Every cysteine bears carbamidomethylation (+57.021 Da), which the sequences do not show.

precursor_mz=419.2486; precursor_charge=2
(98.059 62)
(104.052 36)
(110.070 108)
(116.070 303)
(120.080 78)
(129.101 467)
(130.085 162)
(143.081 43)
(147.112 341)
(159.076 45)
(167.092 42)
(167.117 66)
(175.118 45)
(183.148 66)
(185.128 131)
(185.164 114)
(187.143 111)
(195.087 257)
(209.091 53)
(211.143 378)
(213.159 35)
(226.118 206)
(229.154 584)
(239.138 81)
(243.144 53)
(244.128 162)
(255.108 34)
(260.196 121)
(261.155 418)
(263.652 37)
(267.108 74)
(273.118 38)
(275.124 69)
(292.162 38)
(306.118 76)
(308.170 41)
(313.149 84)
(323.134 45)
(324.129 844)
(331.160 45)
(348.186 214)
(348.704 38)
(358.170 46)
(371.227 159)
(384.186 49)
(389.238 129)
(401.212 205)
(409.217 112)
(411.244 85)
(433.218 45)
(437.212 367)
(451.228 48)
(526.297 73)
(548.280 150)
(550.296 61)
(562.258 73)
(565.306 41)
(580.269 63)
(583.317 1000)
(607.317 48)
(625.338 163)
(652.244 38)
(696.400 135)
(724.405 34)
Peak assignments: y1 +R at 175.12, y3 +HV at 411.24, y5 +VD at 625.34, y6 +V at 724.41, b2 +LV at 213.16, a2 at 185.16, Imm-H at 110.07
Likeliest peptide: LVVDHVR [probable]
Mods: none; Formula: C37H64N12O10; Theoretical neutral mass: 836.4868 Da; Precursor error: -5.0 ppm; Intensity explained: 6%; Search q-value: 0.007; Source protein: non-specific serine/threonine protein kinase (Fjoh_4008, A5FCQ4); Protein positions: 97-103; Measured neutral mass: 836.483 Da

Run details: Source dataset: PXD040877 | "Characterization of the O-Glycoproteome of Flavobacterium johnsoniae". The sample was taken from Flavobacterium johnsoniae UW101. The protease used was trypsin. Instrument | Orbitrap Fusion Lumos.